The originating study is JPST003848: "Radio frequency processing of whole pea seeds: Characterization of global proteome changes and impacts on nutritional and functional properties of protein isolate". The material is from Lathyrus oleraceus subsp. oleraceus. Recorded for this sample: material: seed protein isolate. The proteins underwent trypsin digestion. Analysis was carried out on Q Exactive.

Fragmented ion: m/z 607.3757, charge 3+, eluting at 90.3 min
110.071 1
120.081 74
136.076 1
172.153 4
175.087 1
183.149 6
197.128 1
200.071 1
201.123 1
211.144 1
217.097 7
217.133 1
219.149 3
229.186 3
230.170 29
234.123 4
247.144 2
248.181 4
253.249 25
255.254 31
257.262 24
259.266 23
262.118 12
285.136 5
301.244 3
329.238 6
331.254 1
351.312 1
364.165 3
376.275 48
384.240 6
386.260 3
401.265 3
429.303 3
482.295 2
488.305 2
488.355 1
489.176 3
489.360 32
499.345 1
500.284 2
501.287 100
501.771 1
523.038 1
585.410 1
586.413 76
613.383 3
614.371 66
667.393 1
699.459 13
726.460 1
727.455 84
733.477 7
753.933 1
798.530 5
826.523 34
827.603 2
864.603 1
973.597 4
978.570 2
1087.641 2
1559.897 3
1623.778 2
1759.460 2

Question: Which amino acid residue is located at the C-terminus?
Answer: Residue: lysine (K).

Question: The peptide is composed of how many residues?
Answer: It has 12 residues.

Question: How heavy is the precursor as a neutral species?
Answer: Taking the proton mass 1.00728 off the m/z and then multiplying by 3 gives 1819.105 Da.

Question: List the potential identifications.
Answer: (+229.16)-VGDILVFNFPLK(+229.16)
Conf.: 99%

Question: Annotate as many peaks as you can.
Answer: 376.275 is y1 +K(+229.16) | 489.360 is y2 +L | 586.413 is y3 +P | 733.477 is y4 +F | 329.238 is b1 +(+229.16)-V | 386.260 is b2 +G | 501.287 is b3 +D | 614.371 is b4 +I | 727.455 is b5 +L | 826.523 is b6 +V | 973.597 is b7 +F | 1087.641 is b8 +N | 301.244 is a1 | 699.459 is a5 | 798.530 is a6 | 183.149 is internal PL-CO | 211.144 is internal PL | 219.149 is internal VF-CO | 234.123 is internal FN-CO | 247.144 is internal VF | 262.118 is internal FN | 120.081 is imm(F) | 230.170 is intact tag

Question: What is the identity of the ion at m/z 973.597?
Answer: Identity of m/z 973.597: b7 - the first 7 residues (VGDILVF), charge 1+.

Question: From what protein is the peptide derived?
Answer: Phytocyanin domain-containing protein (KIW84_041309, A0A9D5ARE5, Pisum sativum), residues 214 to 225.

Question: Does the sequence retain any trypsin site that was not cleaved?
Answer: Missed sites: 0.

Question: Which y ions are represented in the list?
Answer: y1, y2, y3 and y4.